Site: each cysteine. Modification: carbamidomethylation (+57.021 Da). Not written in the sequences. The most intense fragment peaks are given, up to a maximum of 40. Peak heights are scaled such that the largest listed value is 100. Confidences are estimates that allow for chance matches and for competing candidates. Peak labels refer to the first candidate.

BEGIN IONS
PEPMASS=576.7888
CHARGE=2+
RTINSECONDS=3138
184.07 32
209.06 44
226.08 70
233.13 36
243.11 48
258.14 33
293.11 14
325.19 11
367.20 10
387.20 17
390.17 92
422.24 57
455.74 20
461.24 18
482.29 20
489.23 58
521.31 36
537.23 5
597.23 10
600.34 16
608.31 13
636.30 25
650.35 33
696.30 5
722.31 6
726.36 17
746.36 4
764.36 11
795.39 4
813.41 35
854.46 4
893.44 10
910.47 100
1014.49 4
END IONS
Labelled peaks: 422.24 (y3 +FQK), 521.31 (y4 +V), 650.35 (y5 +E), 813.41 (y6 +Y), 910.47 (y7 +P), 455.74 (y7 2+), 243.11 (b2 +NQ), 258.14 (y2-NH3), 795.39 (y6-H2O), 893.44 (y7-NH3), 226.08 (b2-NH3), 293.11 (internal YE), 390.17 (internal PYE), 489.23 (internal PYEV), 636.30 (internal PYEVF), 764.36 (internal PYEVFQ)
Matches:
1) NQPYEVFQK (near certain)
Modifications: none
Formula: C53H77N13O16
Monoisotopic mass: 1151.5611 Da
Share of listed intensity explained: 70%
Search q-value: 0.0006
From protein: Alpha-2-macroglobulin (LOC106612537, A0ABM3FAY5)
Taxon: Salmo salar
Measured neutral mass: 1151.563 Da
Order not shown by the fragments: N1-Q2, F7-K9

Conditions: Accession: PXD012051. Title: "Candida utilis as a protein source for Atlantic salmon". Sample species: Salmo salar. Sample conditions: material: blood plasma. The digest was prepared with trypsin. Which instrument? Q Exactive.